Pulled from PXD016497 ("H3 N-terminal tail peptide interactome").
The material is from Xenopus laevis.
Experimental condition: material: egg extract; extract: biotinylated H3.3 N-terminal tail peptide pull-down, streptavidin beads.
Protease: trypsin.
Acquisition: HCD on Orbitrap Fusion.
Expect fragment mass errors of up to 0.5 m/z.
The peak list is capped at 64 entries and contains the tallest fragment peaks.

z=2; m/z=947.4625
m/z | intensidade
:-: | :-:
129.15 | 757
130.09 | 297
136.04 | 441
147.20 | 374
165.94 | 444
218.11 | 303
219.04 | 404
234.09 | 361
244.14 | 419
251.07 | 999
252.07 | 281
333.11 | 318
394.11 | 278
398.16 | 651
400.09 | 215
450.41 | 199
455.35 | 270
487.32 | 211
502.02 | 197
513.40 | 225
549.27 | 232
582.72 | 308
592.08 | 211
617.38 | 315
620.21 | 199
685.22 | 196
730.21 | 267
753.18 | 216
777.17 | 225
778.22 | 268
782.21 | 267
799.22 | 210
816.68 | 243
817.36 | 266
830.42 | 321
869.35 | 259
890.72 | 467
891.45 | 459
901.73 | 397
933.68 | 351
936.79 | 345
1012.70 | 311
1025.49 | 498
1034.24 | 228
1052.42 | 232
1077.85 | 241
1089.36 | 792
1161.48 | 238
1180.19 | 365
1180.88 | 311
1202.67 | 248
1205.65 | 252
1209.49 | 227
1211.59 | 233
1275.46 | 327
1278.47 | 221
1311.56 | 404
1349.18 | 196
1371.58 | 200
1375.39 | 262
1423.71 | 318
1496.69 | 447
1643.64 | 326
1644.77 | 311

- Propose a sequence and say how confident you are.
  IHFGQMESFSLGNLDAK (0.99)

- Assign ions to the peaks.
  y1+ = 147.20, y2+ = 218.11, b2+ = 251.07, y3+ = 333.11, b3+ = 398.16, b4+ = 455.35, b10++ = 582.72, y6+ = 617.38, y7+ = 730.21, y8+ = 817.36, y16++ = 890.72, y12+ = 1311.56, y14+ = 1496.69, y15+ = 1643.64, y15+ isotope = 1644.77

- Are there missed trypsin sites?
  None.

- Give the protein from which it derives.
  GDP-mannose 4,6 dehydratase (gmds.S, Q6GPT8), residues 227 to 243.

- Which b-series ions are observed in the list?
  b2, b3, b4 and b10.